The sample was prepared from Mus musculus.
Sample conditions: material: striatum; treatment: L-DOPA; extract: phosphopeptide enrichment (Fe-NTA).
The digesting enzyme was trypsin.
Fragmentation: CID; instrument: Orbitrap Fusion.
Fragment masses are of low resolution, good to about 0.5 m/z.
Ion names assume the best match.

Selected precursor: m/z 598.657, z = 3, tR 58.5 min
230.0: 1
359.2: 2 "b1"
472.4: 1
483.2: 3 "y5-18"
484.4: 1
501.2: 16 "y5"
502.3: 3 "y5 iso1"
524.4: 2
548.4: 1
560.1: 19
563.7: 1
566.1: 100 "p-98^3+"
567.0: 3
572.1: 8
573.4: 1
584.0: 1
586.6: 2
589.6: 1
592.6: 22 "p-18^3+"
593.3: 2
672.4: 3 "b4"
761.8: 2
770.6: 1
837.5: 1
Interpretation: [TMT6plex]-EIEAPK[TMT6plex]S[Phospho]PGTAR (0.95)
Mods: a TMT 6/10/11-plex tag on the N-terminus, a TMT 6/10/11-plex tag on K6 and phosphorylation on S7
Explained intensity: 76%
Bond coverage: 3 of 11
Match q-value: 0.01
Taxon: Mus musculus
Observed mass: 1792.949 Da